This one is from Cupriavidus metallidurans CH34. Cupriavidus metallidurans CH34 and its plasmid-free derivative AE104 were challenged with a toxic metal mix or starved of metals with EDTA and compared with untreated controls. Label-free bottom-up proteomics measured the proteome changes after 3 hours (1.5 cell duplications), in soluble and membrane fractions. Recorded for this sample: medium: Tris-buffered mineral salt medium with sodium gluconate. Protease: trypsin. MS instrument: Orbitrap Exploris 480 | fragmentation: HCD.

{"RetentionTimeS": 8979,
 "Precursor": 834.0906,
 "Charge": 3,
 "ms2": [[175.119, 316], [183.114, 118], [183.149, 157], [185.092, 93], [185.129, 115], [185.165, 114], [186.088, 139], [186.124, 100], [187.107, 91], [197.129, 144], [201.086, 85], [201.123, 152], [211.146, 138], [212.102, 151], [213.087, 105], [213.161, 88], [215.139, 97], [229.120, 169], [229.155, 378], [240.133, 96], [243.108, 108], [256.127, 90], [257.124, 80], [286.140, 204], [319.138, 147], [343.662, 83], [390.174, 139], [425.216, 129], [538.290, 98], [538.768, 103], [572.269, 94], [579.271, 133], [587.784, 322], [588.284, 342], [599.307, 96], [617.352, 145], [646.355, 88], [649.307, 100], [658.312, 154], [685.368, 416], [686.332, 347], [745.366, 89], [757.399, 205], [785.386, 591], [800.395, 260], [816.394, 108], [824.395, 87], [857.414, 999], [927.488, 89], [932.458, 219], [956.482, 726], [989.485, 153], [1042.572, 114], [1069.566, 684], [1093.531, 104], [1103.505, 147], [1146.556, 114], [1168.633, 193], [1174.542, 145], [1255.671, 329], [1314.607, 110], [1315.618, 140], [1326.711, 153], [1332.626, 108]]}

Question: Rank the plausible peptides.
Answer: GRDTANAVFGNAASVLVGDFLYSR 99%

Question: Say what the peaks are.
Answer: 175.12 [y1+] | 425.22 [y3+] | 538.29 [y4+] | 685.37 [y5+] | 800.40 [y6+] | 857.41 [y7+] | 956.48 [y8+] | 1069.57 [y9+] | 1168.63 [y10+] | 1255.67 [y11+] | 1326.71 [y12+] | 686.33 [b7+] | 343.66 [b7++] | 785.39 [b8+] | 932.46 [b9+] | 989.49 [b10+] | 1103.51 [b11+] | 1174.54 [b12+] | 587.78 [b12++] | 1332.63 [b14+] | 579.27 [b12-NH3++] | 1314.61 [b14-H2O+] | 1315.62 [b14-NH3+] | 658.31 [b14-NH3++] | 757.40 [a8+] | 185.17 [int VL-CO] | 186.09 [int AN] | 187.11 [int SV] | 213.16 [int VL] | 243.11 [int GNA] | 257.12 [int ANA] | 319.14 [int FGN] | 390.17 [int FGNA] | 588.28 [b12++ M+1]

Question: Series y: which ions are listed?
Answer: y1, y3, y4, y5, y6, y7, y8, y9, y10, y11 and y12.

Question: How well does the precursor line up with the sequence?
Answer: theoretical_mz=834.0908; error=-0.3 ppm.